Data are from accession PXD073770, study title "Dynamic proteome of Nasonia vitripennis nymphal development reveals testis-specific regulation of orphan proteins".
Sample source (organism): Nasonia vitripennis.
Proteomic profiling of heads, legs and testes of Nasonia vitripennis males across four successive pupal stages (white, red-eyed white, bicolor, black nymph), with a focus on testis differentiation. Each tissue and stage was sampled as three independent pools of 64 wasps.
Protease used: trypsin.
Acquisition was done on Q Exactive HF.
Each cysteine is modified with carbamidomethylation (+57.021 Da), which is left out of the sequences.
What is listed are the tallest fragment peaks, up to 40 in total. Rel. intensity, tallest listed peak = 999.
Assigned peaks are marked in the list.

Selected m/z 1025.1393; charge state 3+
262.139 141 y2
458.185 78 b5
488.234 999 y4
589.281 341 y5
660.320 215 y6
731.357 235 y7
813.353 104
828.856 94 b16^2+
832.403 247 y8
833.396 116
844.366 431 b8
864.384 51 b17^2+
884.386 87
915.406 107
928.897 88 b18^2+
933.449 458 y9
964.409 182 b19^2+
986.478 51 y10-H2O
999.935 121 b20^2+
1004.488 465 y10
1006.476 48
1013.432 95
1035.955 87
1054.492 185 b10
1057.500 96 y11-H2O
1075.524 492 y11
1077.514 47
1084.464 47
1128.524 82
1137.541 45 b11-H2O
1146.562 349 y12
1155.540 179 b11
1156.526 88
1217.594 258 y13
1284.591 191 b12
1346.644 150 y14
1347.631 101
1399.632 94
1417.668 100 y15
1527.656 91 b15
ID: N[Deamidated]GDVAKEEPLTEGGEEAEAAAATTAATPEDK
ID confidence: high, 95%
Mods: deamidation on N1
Chemical formula: C126H201N33O56
Error: +2.1 ppm
Intensity explained: 85%
Bond coverage: 19 of 30
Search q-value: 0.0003
Protein: Uncharacterized protein (100119412, A0A7M7G403)
Location: 176-206
Taxon: Nasonia vitripennis
Order not shown by the fragments: N1-A5, K6-E8, P9-L10, G13-E15, P28-E29, D30-K31